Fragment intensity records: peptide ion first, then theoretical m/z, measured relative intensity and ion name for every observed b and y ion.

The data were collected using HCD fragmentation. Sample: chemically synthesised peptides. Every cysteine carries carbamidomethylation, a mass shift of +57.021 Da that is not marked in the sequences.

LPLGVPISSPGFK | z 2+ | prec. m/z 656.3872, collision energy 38
(147.113;12) = y1
(211.144;65) = b2
(294.181;9) = y2
(324.228;5) = b3
(351.203;7) = y3
(381.250;32) = b4
(416.732;4) = y8++
(448.255;82) = y4
(480.318;5) = b5
(535.287;14) = y5
(622.320;24) = y6
(735.404;5) = y7
(832.456;100) = y8
(931.525;5) = y9
(988.546;18) = y10
(1101.630;12) = y11

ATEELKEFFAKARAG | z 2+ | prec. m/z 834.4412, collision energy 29
(173.092;20) = b2
(302.135;15) = b3
(374.215;25) = y4
(431.177;42) = b4
(502.310;19) = y5
(562.814;19) = y10++
(573.347;21) = y6
(619.356;32) = y11++
(683.878;22) = y12++
(720.415;36) = y7
(748.399;20) = y13++
(761.407;16) = b13++
(798.923;24) = y14++
(801.399;19) = b7
(867.484;59) = y8
(996.526;100) = y9
(1124.621;68) = y10

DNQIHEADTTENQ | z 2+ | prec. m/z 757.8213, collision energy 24
(147.076;55) = y1
(230.077;5) = b2
(261.119;100) = y2
(358.136;10) = b3
(390.162;12) = y3
(404.683;1) = b7++
(462.196;1) = b8++
(471.220;4) = b4
(491.210;10) = y4
(512.720;3) = b9++
(563.244;3) = b10++
(592.257;4) = y5
(608.279;5) = b5
(627.765;7) = b11++
(643.286;1) = y11++
(684.787;7) = b12++
(700.308;1) = y12++
(707.284;2) = y6
(737.321;6) = b6
(778.321;1) = y7
(808.358;11) = b7
(907.364;1) = y8
(923.385;11) = b8
(1024.433;13) = b9
(1044.423;2) = y9
(1125.481;10) = b10
(1157.507;1) = y10
(1254.523;31) = b11
(1285.566;1) = y11
(1368.566;16) = b12

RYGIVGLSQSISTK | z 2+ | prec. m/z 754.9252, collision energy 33
(147.113;49) = y1
(248.160;58) = y2
(320.172;2) = b2
(335.193;100) = y3
(380.229;11) = b7++
(423.745;8) = b8++
(448.277;19) = y4
(487.775;6) = b9++
(490.277;17) = b4
(531.291;32) = b10++
(535.309;19) = y5
(589.346;30) = b5
(631.349;3) = b12++
(646.367;25) = b6
(663.367;4) = y6
(750.399;16) = y7
(759.451;58) = b7
(846.483;30) = b8
(920.505;13) = y9
(974.542;32) = b9
(1019.573;5) = y10
(1061.574;54) = b10
(1174.658;46) = b11
(1189.679;4) = y12
(1261.690;28) = b12
(1352.742;4) = y13
(1362.738;15) = b13

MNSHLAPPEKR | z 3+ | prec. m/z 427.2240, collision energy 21
(152.111;2) = y2++
(175.119;4) = y1
(235.594;1) = b4++
(246.091;9) = b2
(265.158;1) = y4++
(292.136;5) = b5++
(303.214;8) = y2
(313.685;68) = y5++
(327.655;12) = b6++
(333.123;1) = b3
(349.203;6) = y6++
(376.181;8) = b7++
(405.745;5) = y7++
(432.257;5) = y3
(470.182;6) = b4
(474.275;16) = y8++
(489.229;2) = b9++
(517.791;46) = y9++
(529.309;37) = y4
(574.812;100) = y10++
(583.266;8) = b5
(626.362;41) = y5
(654.303;32) = b6
(697.399;9) = y6
(751.356;1) = b7
(810.483;4) = y7

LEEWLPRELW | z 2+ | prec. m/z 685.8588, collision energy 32
(205.097;8) = y1
(243.134;33) = b2
(318.181;8) = y2
(372.177;18) = b3
(558.256;9) = b4
(671.340;5) = b5
(700.378;100) = y5
(813.462;32) = y6
(924.494;6) = b7
(999.541;31) = y7
(1053.536;7) = b8
(1128.584;34) = y8
(1166.620;6) = b9
(1257.626;6) = y9

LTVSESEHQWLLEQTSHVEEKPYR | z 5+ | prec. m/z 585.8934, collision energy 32
(175.119;9) = y1
(215.139;49) = b2
(218.121;5) = y3++
(338.182;4) = y2
(346.690;1) = y5++
(353.186;2) = y8+++
(382.196;2) = y9+++
(411.211;1) = y6++
(415.879;1) = y10+++
(435.235;35) = y3
(458.565;1) = y11+++
(460.745;4) = y7++
(529.275;17) = y8++
(530.282;4) = b5
(539.274;5) = y13+++
(563.330;16) = y4
(572.791;18) = y9++
(576.969;1) = y14+++
(599.280;3) = b10++
(623.315;27) = y10++
(655.822;2) = b11++
(687.344;28) = y11++
(692.373;13) = y5
(712.364;1) = b12++
(727.368;17) = y17+++
(751.865;51) = y12++
(770.382;4) = y18+++
(788.377;2) = b20+++
(799.393;27) = y19+++
(808.407;53) = y13++
(821.415;30) = y6
(831.075;3) = b21+++
(842.407;16) = y20+++
(864.949;18) = y14++
(871.417;100) = y21+++
(883.416;1) = b8
(904.440;2) = y22+++
(920.484;21) = y7
(957.989;17) = y15++
(1011.474;1) = b9
(1022.018;7) = y16++
(1057.542;8) = y8
(1090.548;3) = y17++
(1144.575;6) = y9
(1197.553;3) = b10
(1198.585;3) = y19++
(1245.622;4) = y10
(1502.723;2) = y12

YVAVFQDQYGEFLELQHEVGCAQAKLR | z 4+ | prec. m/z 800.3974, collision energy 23
(175.119;2) = y1
(263.139;100) = b2
(288.203;1) = y2
(308.200;1) = y5++
(334.176;98) = b3
(343.719;1) = y6++
(416.298;1) = y3
(423.556;1) = y11+++
(423.734;1) = y7++
(433.245;46) = b4
(452.245;2) = y8++
(487.335;2) = y4
(501.779;2) = y9++
(503.937;1) = y13+++
(546.951;2) = y14+++
(566.301;2) = y10++
(580.313;12) = b5
(584.646;2) = y15+++
(615.394;1) = y5
(633.668;4) = y16+++
(634.830;5) = y11++
(676.683;1) = y17+++
(686.431;1) = y6
(695.690;9) = y18+++
(698.859;3) = y12++
(708.372;5) = b6
(750.044;7) = y19+++
(755.401;7) = y13++
(792.730;5) = y20+++
(819.923;8) = y14++
(823.398;2) = b7
(831.073;18) = y21+++
(873.759;26) = y22+++
(876.465;7) = y15++
(903.483;2) = y8
(922.782;87) = y23+++
(949.999;6) = y16++
(951.457;3) = b8
(955.804;22) = y24+++
(979.484;47) = y25+++
(1012.506;1) = y26+++
(1014.520;3) = y17++
(1043.031;13) = y18++
(1114.520;1) = b9
(1124.563;9) = y19++
(1188.592;4) = y20++
(1246.105;10) = y21++
(1300.584;1) = b11
(1310.135;2) = y22++
(1383.669;1) = y23++
(1447.653;1) = b12